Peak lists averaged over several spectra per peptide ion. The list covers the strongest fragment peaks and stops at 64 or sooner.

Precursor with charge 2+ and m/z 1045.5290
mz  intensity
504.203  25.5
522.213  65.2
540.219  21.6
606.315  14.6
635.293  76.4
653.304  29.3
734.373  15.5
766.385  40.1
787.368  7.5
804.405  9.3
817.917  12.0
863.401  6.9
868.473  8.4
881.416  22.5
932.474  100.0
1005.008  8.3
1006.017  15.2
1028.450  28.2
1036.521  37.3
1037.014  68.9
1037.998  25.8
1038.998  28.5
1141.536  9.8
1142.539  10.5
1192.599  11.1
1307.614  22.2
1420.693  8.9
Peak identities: y5 (606.315) | y6 +Q (734.373) | y8 +PT (932.474) | y10 +M[+15.9949]L (1192.599) | y11 +D (1307.614) | y12 +L (1420.693) | y14 2+ +TL (817.917) | y8-CH4SO (868.473) | b5-NH3 (540.219) | b6-NH3 (653.304) | b7-NH3 (766.385) | b8-NH3 (881.416) | b9-NH3 (1028.450) | b10-NH3 (1141.536) | prec-H2O 2+ (1036.521) | prec-NH3 2+ (1037.014) | b10-NH3 13C (1142.539)
Assignment: QPETTLLDM[+15.9949]LPTQM[+15.9949]QAIK
Chance of being right: 0.90
Mods: oxidation on M9 and oxidation on M14; Elemental formula: C89H152N22O31S2; Calculated monoisotopic mass: 2089.0435 Da; Cleavages seen: 7 of 17; Residues whose order the peaks leave open: Q1-T4, T5-L6, M9-L10, P11-T12, M14-K18

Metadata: The sample under study is from Zea mays. The technique used to fragment the peptides was CID.